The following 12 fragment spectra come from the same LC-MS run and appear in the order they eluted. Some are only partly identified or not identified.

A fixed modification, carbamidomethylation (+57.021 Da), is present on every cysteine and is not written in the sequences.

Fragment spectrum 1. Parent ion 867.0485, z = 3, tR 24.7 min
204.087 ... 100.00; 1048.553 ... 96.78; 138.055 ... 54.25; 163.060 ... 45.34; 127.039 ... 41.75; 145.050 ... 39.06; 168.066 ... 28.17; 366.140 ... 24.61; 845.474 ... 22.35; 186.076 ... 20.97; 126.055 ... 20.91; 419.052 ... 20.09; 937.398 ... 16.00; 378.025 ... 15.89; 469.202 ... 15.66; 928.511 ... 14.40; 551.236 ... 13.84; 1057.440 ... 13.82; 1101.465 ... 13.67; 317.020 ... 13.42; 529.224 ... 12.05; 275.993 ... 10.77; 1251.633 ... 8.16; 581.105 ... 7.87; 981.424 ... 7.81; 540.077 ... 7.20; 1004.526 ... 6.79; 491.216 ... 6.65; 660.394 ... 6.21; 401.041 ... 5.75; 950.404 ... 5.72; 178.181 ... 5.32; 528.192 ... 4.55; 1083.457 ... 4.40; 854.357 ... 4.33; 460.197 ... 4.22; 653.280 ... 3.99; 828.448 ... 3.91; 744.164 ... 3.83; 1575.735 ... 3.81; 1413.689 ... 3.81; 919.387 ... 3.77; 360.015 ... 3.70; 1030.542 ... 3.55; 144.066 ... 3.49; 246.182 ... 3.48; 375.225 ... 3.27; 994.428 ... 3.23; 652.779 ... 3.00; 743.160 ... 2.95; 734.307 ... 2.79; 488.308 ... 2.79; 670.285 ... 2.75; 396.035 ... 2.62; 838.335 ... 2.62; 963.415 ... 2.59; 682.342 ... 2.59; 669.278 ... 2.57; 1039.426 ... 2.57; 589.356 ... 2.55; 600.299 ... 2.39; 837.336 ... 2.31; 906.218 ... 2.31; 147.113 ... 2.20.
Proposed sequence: ANATIEVK, glycosylated (about 1753 Da of glycan, composition uncertain), taking the precursor as the M+1 isotope peak (prob. 90%)
Peak assignments: 138.055 [HexNAc fragment oxonium], 144.066 [HexNAc fragment oxonium], 147.113 [y(1)], 168.066 [HexNAc-2H2O oxonium], 186.076 [HexNAc-H2O oxonium], 204.087 [HexNAc oxonium], 246.182 [y(2)], 366.140 [HexHexNAc oxonium], 375.225 [y(3)], 488.308 [y(4)], 528.192 [Hex2HexNAc oxonium], 589.356 [y(5)], 600.299 [b(6)], 660.394 [y(6)], 682.342 [b(7)-17], 845.474 [Y0], 1048.553 [Y1], 1251.633 [Y2], 1413.689 [Y3], 1575.735 [Y4]

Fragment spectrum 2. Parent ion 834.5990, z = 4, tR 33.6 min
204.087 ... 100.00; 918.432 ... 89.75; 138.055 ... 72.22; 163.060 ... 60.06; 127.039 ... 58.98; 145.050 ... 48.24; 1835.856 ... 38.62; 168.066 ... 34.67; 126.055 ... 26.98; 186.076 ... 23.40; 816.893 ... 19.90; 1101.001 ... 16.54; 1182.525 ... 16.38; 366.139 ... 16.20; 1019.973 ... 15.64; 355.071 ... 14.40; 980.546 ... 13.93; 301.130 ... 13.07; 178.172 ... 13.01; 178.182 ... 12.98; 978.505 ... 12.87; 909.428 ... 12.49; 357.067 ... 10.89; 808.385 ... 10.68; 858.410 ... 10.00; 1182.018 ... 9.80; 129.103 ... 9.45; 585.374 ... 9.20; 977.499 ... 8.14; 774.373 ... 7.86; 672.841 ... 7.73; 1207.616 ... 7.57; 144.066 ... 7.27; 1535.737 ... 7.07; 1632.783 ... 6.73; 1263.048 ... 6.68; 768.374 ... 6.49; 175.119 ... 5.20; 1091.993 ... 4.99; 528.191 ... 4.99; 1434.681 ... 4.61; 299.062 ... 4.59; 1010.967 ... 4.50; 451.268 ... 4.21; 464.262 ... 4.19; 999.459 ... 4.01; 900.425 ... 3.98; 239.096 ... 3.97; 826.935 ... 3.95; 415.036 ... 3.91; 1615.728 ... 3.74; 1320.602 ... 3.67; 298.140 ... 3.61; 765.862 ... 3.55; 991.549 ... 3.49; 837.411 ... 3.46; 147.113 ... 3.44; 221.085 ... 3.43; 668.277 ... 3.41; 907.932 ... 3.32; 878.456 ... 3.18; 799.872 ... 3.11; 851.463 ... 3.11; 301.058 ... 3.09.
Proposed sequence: YHTHEN(+1702.58)GTLEIYR (prob. 90%)
Theoretical neutral mass: 3334.3506 Da; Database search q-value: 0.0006; Taxon: Mus musculus; Order not shown by the fragments: Y1-H2, T3-E5, G7-E10, I11-Y12
Peak assignments: 138.055 [HexNAc fragment oxonium], 144.066 [HexNAc fragment oxonium], 168.066 [HexNAc-2H2O oxonium], 175.119 [y(1)], 186.076 [HexNAc-H2O oxonium], 204.087 [HexNAc oxonium], 301.130 [b(2)], 366.139 [HexHexNAc oxonium], 451.268 [y(3)], 528.191 [Hex2HexNAc oxonium], 668.277 [b(5)], 816.893 [Y0(2+)], 851.463 [y(7)], 918.432 [Y1(2+)], 1019.973 [Y2(2+)], 1101.001 [Y3(2+)], 1182.018 [Y4(2+)], 1182.525 [b(10)], 1263.048 [Y5(2+)], 1632.783 [Y0], 1835.856 [Y1]

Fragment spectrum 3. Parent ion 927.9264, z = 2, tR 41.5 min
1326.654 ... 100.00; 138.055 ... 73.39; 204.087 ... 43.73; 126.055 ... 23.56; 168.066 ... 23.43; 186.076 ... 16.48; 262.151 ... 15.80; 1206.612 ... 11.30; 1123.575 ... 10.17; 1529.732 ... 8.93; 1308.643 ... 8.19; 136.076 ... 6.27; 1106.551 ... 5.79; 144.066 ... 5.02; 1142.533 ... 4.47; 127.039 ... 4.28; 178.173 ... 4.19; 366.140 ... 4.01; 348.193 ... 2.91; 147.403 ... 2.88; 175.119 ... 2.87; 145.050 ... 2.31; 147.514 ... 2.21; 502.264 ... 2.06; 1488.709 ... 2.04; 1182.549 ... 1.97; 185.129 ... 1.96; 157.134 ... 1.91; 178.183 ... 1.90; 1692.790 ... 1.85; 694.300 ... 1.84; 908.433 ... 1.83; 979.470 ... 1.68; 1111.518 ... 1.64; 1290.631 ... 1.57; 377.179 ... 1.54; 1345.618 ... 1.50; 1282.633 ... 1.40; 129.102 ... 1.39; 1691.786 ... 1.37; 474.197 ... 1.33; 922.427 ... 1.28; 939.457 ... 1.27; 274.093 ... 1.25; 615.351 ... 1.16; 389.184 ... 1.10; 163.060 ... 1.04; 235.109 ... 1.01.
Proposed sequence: LAYATIN(+730.26)DSR as its M+1 isotope (prob. 90%)
Theoretical neutral mass: 1852.8313 Da; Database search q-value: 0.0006; Order not shown by the fragments: L1-A2, A4-N7
Peak assignments: 136.076 [Imm-Y], 138.055 [HexNAc fragment oxonium], 144.066 [HexNAc fragment oxonium], 157.134 [a(2)], 168.066 [HexNAc-2H2O oxonium], 175.119 [y(1)], 185.129 [b(2)], 186.076 [HexNAc-H2O oxonium], 204.087 [HexNAc oxonium], 235.109 [AY internal], 262.151 [y(2)], 348.193 [b(3)], 366.140 [HexHexNAc oxonium], 377.179 [y(3)], 474.197 [y(4)-17], 502.264 [b(5)-18], 615.351 [b(6)-18], 922.427 [y(8)-17], 939.457 [y(8)], 1123.575 [Y0], 1326.654 [Y1], 1529.732 [Y2], 1691.786 [Y3], 1692.790 [Y3 iso1]

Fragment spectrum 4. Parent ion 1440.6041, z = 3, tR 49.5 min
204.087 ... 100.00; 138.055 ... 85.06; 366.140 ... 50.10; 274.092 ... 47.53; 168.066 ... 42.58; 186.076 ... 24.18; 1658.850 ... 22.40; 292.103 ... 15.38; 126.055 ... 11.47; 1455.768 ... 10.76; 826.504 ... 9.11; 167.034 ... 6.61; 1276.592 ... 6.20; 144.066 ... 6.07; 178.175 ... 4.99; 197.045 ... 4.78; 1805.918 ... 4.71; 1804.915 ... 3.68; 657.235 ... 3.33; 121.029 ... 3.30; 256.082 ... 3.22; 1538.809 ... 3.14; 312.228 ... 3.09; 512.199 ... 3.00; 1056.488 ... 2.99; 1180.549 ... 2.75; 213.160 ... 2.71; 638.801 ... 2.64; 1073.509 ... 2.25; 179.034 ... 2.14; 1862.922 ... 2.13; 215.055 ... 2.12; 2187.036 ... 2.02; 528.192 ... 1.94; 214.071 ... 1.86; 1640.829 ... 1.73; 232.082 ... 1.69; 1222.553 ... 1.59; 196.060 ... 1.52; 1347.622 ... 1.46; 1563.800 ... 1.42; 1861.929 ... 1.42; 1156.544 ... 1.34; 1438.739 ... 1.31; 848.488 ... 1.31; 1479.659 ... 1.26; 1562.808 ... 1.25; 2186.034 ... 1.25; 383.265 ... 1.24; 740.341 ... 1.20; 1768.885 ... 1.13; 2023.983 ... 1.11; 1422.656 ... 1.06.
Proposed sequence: VLVAPPSEEANTTK carrying about 2864 Da of N-glycan of unsettled composition (prob. 90%)
Peak assignments: 138.055 [HexNAc fragment oxonium], 144.066 [HexNAc fragment oxonium], 168.066 [HexNAc-2H2O oxonium], 186.076 [HexNAc-H2O oxonium], 204.087 [HexNAc oxonium], 213.160 [b(2)], 312.228 [b(3)], 366.140 [HexHexNAc oxonium], 383.265 [b(4)], 512.199 [HexHexNAcFuc oxonium], 528.192 [Hex2HexNAc oxonium], 1056.488 [y(10)-17], 1073.509 [y(10)], 1455.768 [Y0], 1658.850 [Y1], 1804.915 [Y1+Fuc], 1805.918 [Y1+Fuc iso1], 1861.929 [Y2], 1862.922 [Y2 iso1], 2023.983 [Y3], 2186.034 [Y4], 2187.036 [Y4 iso1]

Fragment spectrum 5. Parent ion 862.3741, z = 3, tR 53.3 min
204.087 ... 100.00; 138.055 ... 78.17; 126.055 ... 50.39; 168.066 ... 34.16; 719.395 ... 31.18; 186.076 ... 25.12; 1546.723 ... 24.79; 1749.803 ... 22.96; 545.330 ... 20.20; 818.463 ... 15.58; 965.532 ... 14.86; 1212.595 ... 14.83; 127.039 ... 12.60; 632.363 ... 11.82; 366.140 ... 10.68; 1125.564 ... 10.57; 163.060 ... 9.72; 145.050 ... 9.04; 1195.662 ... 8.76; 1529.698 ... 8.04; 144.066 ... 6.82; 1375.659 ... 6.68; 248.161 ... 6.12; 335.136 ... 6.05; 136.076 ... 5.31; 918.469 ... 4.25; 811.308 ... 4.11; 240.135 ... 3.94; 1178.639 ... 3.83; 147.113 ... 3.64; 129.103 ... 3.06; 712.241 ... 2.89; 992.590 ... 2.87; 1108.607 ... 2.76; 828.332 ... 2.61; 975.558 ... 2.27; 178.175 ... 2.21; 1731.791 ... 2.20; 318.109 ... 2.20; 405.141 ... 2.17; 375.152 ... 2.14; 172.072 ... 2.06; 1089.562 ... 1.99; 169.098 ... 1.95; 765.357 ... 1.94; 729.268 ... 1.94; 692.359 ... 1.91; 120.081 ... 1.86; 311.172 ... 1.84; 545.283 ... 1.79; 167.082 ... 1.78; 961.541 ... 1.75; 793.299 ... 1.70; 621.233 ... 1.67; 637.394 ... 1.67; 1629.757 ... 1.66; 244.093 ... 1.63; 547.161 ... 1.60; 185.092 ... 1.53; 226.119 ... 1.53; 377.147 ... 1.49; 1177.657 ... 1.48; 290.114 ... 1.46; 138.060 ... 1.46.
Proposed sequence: GNYSCFVSSPSITK carrying about 1038 Da of N-glycan of unsettled composition (prob. 90%)
Peak assignments: 120.081 [Imm-F], 129.103 [y(1)-18], 136.076 [Imm-Y], 138.055 [HexNAc fragment oxonium], 144.066 [HexNAc fragment oxonium], 147.113 [y(1)], 167.082 [SP-18 internal], 168.066 [HexNAc-2H2O oxonium], 172.072 [b(2)], 185.092 [SP internal], 186.076 [HexNAc-H2O oxonium], 204.087 [HexNAc oxonium], 248.161 [y(2)], 318.109 [b(3)-17], 335.136 [b(3)], 366.140 [HexHexNAc oxonium], 405.141 [b(4)-17], 545.330 [y(5)], 632.363 [y(6)], 712.241 [b(6)-17], 719.395 [y(7)], 729.268 [b(6)], 811.308 [b(7)-17], 818.463 [y(8)], 828.332 [b(7)], 965.532 [y(9)], 1125.564 [y(10)], 1212.595 [y(11)], 1375.659 [y(12)], 1546.723 [Y0], 1749.803 [Y1]

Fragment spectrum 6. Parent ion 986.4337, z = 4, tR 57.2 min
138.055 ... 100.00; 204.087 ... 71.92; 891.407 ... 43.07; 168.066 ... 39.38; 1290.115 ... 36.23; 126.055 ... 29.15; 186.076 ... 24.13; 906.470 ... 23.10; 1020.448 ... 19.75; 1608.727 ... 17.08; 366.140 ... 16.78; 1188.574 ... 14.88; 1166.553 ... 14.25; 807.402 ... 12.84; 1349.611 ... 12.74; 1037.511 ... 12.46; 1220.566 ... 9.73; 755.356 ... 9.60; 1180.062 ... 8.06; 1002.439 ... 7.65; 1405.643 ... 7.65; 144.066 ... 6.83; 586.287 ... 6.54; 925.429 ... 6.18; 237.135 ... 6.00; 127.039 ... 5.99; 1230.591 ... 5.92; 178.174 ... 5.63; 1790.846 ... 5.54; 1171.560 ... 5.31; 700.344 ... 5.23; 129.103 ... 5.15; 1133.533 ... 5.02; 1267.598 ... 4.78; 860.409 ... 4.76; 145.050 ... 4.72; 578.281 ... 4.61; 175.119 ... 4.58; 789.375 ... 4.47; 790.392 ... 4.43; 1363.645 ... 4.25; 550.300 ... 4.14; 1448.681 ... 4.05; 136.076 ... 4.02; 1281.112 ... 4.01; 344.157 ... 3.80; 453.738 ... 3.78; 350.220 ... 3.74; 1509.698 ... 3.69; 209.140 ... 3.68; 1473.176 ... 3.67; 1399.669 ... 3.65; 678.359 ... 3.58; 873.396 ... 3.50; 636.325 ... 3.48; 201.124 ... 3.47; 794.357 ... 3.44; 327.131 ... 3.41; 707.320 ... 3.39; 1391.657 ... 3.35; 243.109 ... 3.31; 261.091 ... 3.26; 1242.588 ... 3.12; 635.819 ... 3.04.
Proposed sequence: HNFRPGTDFVVEYIDSN(+1565.56)HTK as its M+1 isotope (prob. 90%)
Theoretical neutral mass: 3940.6896 Da; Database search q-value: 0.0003; Taxon: Mus musculus; Order not shown by the fragments: H1-D8, F9-V10, Y13-D15, S16-K20
Peak assignments: 129.103 [y(1)-18], 136.076 [Imm-Y], 138.055 [HexNAc fragment oxonium], 144.066 [HexNAc fragment oxonium], 168.066 [HexNAc-2H2O oxonium], 186.076 [HexNAc-H2O oxonium], 204.087 [HexNAc oxonium], 366.140 [HexHexNAc oxonium], 586.287 [y(5)], 635.819 [b(11)(2+)], 636.325 [b(11)(2+) iso1], 700.344 [b(12)(2+)], 860.409 [Y1(3+)], 925.429 [b(8)], 1171.560 [b(10)], 1290.115 [Y1(2+)], 1391.657 [Y2(2+)], 1399.669 [b(12)], 1790.846 [b(15)]

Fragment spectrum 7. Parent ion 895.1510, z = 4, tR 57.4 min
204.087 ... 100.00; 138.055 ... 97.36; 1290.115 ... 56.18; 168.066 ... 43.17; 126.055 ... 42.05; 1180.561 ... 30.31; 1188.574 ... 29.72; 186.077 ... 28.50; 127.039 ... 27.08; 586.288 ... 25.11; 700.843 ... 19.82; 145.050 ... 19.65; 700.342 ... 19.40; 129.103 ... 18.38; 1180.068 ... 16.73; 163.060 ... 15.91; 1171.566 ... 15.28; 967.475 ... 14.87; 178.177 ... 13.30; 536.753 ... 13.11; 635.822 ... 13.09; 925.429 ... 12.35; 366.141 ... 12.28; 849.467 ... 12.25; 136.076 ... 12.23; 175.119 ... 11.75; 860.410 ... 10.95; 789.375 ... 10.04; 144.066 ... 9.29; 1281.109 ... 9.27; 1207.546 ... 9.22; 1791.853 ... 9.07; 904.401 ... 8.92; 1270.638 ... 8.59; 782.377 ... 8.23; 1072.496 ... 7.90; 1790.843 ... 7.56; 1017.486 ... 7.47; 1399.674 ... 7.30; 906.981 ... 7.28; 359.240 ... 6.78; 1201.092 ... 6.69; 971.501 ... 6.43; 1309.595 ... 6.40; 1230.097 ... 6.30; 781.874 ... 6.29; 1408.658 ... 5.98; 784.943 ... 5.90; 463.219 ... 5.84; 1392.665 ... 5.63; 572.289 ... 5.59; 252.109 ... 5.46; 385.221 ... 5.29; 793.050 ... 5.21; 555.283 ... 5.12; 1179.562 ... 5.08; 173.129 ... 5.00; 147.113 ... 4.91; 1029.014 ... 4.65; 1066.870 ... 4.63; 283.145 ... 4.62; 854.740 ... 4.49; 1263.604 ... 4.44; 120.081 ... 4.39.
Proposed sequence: unassigned

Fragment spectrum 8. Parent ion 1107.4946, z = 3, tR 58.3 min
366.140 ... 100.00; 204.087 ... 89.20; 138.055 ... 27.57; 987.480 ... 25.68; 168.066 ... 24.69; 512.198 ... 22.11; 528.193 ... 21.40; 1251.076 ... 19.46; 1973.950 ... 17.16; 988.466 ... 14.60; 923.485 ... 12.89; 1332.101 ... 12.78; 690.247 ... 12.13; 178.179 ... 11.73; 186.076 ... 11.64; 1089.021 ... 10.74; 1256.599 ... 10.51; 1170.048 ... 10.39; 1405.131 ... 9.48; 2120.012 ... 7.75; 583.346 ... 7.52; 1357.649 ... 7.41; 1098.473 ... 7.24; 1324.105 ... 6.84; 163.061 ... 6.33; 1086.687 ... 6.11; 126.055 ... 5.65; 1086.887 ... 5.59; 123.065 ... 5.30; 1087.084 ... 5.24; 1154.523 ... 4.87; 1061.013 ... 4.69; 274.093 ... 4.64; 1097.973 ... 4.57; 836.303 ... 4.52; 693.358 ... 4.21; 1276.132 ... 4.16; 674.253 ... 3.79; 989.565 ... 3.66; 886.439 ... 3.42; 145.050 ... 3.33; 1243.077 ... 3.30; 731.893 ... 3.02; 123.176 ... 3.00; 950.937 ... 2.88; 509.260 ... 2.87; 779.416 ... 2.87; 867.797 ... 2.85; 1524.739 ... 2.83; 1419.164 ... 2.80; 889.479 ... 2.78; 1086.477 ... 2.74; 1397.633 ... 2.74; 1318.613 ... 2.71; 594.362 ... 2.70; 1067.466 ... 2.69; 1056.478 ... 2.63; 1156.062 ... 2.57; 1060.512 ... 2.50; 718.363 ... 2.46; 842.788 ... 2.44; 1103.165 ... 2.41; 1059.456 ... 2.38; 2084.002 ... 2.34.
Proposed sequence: not identified

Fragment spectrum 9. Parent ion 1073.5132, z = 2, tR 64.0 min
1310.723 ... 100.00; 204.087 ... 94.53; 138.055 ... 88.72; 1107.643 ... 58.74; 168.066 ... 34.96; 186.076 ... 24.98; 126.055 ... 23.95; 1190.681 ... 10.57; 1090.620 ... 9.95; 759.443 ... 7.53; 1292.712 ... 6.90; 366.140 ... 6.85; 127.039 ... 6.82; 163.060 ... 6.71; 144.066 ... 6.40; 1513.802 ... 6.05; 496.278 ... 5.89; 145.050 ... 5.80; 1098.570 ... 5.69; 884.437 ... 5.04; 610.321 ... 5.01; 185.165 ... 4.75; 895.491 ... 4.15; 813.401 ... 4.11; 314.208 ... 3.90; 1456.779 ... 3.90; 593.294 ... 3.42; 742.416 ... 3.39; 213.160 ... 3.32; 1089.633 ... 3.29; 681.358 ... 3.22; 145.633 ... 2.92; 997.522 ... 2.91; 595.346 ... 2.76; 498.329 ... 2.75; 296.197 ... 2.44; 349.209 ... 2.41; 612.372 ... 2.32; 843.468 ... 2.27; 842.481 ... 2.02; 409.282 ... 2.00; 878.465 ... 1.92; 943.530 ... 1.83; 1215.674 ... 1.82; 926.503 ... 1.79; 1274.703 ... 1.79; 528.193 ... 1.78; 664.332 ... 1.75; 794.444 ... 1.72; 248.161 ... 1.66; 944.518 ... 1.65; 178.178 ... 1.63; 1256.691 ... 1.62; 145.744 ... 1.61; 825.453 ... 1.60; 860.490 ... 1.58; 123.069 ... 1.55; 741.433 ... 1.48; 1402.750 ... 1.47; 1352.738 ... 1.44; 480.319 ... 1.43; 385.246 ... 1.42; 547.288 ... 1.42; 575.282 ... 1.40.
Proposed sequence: VLTLAN(+1038.38)FTTK (prob. 90%)
Theoretical neutral mass: 2145.0087 Da; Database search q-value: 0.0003; Taxon: Mus musculus; Order not shown by the fragments: V1-L2, T9-K10
Peak assignments: 138.055 [HexNAc fragment oxonium], 144.066 [HexNAc fragment oxonium], 168.066 [HexNAc-2H2O oxonium], 185.165 [a(2)], 186.076 [HexNAc-H2O oxonium], 204.087 [HexNAc oxonium], 213.160 [b(2)], 248.161 [y(2)], 296.197 [b(3)-18], 314.208 [b(3)], 349.209 [y(3)], 366.140 [HexHexNAc oxonium], 409.282 [b(4)-18], 480.319 [b(5)-18], 496.278 [y(4)], 498.329 [b(5)], 528.193 [Hex2HexNAc oxonium], 593.294 [y(5)-17], 595.346 [b(6)-17], 610.321 [y(5)], 612.372 [b(6)], 664.332 [y(6)-17], 681.358 [y(6)], 741.433 [b(7)-18], 742.416 [b(7)-17], 759.443 [b(7)], 794.444 [y(7)], 842.481 [b(8)-18], 843.468 [b(8)-17], 860.490 [b(8)], 878.465 [y(8)-17], 895.491 [y(8)], 943.530 [b(9)-18], 944.518 [b(9)-17], 1107.643 [Y0], 1310.723 [Y1], 1456.779 [Y1+Fuc], 1513.802 [Y2]

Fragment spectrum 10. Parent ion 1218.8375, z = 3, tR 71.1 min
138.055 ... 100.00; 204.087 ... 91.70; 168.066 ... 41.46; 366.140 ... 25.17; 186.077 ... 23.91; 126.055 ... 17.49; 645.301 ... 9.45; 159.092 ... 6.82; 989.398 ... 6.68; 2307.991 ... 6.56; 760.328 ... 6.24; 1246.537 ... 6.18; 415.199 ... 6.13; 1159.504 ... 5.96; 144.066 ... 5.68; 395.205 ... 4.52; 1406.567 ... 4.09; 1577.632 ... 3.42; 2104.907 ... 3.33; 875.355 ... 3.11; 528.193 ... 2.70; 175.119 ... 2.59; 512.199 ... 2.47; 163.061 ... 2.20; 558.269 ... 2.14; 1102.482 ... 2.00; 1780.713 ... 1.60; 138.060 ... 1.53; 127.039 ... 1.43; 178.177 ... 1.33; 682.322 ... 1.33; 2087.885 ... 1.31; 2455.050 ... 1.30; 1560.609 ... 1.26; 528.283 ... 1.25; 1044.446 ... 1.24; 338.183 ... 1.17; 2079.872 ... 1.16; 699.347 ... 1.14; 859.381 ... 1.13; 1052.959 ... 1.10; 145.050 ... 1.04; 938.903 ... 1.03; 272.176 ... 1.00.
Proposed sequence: LDWLGNCSGLNDDSYGYR with an N-glycan of about 1550 Da, composition not settled (prob. 90%)
Peak assignments: 138.055 [HexNAc fragment oxonium], 144.066 [HexNAc fragment oxonium], 159.092 [Imm-W], 168.066 [HexNAc-2H2O oxonium], 175.119 [y(1)], 186.077 [HexNAc-H2O oxonium], 204.087 [HexNAc oxonium], 338.183 [y(2)], 366.140 [HexHexNAc oxonium], 395.205 [y(3)], 415.199 [b(3)], 512.199 [HexHexNAcFuc oxonium], 528.193 [Hex2HexNAc oxonium], 528.283 [b(4)], 558.269 [y(4)], 645.301 [y(5)], 682.322 [b(6)-17], 699.347 [b(6)], 760.328 [y(6)], 859.381 [b(7)], 875.355 [y(7)], 938.903 [y(16)(2+)], 989.398 [y(8)], 1052.959 [Y0(2+)], 1102.482 [y(9)], 1159.504 [y(10)], 1246.537 [y(11)], 1406.567 [y(12)], 1560.609 [y(14)-17], 1577.632 [y(14)], 2104.907 [Y0], 2307.991 [Y1]

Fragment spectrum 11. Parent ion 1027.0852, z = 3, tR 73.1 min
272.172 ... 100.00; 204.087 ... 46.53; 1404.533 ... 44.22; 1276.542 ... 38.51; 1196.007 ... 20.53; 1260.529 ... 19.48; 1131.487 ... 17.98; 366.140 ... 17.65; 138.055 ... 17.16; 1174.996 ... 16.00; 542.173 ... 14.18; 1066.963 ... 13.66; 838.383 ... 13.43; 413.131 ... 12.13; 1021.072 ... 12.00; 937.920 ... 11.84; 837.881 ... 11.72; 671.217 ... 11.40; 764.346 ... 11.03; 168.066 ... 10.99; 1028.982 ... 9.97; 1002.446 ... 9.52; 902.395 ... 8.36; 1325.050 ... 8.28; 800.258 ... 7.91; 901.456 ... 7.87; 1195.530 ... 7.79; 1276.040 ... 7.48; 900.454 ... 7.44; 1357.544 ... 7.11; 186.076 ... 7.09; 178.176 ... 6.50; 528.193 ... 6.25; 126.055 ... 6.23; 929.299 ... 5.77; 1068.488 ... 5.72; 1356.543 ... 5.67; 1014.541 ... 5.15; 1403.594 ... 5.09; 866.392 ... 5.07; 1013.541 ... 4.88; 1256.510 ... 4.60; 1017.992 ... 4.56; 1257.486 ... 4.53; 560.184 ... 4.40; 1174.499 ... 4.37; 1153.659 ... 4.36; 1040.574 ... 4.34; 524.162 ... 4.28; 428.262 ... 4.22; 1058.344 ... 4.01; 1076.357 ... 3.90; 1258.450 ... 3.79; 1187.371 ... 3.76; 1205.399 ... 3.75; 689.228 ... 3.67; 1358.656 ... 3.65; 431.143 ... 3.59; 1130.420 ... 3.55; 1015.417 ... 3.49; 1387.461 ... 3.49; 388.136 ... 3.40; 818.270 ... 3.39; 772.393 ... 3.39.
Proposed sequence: unidentified

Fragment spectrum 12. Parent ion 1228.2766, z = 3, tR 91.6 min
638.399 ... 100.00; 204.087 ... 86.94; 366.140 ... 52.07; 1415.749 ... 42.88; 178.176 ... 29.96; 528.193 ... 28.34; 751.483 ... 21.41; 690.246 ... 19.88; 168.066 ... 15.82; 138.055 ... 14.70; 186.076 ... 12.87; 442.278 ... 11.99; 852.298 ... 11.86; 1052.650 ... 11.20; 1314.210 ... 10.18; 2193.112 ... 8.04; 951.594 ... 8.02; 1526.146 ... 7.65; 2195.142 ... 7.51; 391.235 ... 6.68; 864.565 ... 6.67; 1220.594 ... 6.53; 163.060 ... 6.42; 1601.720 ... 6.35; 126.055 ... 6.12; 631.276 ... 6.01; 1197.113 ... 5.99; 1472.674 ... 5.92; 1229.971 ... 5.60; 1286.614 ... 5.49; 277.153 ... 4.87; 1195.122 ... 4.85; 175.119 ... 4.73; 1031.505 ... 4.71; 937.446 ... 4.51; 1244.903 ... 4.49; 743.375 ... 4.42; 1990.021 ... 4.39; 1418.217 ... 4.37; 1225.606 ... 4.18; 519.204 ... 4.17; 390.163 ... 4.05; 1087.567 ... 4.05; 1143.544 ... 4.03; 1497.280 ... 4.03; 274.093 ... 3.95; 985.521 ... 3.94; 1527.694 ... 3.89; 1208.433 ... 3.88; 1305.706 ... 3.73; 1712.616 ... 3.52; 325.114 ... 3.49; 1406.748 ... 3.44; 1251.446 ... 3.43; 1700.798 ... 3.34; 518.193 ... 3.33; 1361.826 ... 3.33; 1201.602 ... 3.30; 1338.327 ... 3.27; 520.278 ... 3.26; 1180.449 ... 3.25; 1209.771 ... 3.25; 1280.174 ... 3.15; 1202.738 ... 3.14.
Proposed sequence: SVSVAAGDSTVLNCTLTSLLPVGPIR plus an N-glycan near 1054 Da; its composition is open, taking the precursor as the M+1 isotope peak (prob. 90%)
Peak assignments: 138.055 [HexNAc fragment oxonium], 168.066 [HexNAc-2H2O oxonium], 175.119 [y(1)], 186.076 [HexNAc-H2O oxonium], 204.087 [HexNAc oxonium], 366.140 [HexHexNAc oxonium], 442.278 [y(4)], 528.193 [Hex2HexNAc oxonium], 638.399 [y(6)], 751.483 [y(7)], 864.565 [y(8)], 951.594 [y(9)], 1052.650 [y(10)], 1087.567 [b(12)], 1201.602 [b(13)], 1314.210 [Y0(2+)], 1415.749 [Y1(2+)], 1990.021 [b(20)]

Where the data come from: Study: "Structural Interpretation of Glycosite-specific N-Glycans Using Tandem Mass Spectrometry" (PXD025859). Digestion protease: trypsin. The mass spectrometer used was Orbitrap Fusion Lumos, with HCD as the fragmentation method.